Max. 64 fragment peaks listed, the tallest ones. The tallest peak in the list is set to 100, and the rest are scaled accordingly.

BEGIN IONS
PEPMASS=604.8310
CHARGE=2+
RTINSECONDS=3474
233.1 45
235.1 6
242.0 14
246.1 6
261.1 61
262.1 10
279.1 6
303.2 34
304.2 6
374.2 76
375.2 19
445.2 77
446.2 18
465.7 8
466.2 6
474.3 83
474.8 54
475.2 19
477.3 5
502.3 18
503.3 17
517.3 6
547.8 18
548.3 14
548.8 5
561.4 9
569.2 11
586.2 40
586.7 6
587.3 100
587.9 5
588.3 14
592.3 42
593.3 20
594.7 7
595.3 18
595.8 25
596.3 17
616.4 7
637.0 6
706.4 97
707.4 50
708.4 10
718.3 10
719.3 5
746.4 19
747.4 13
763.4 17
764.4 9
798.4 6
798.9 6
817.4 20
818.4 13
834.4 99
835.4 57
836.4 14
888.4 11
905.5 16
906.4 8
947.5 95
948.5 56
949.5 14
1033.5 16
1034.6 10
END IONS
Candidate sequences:
- LFLQNFAAGAR selected as M+1 [99%]
Modified residues: none | Backbone bonds with an ion: 9 of 10 | Neutral mass: 1207.647 Da (M+1 peak) | Residues whose order the peaks leave open: none
Annotation:
mz,ion
233.1,a2
246.1,y2
261.1,b2
303.2,y3
374.2,y4 or b3
445.2,y5
446.2,y5 13C
474.3,y9^2 or a4
502.3,b4
547.8,y10^2
592.3,y6
593.3,y6 13C
595.3,parent-H2O^2
616.4,b5
706.4,y7
707.4,y7 13C
746.4,b6-NH3
763.4,b6
764.4,b6 13C
817.4,b7-NH3 or y8-NH3
834.4,y8
835.4,y8 13C
888.4,b8-NH3
905.5,b8
906.4,b8 13C
947.5,y9
948.5,y9 13C
1033.5,b10
1034.6,b10 13C

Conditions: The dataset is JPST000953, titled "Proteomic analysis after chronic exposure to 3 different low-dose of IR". Sample details: organism: Oryzias latipes; material: whole body. Cleavage enzyme: trypsin. Fragments were measured at unit resolution, so match them within 0.5 m/z.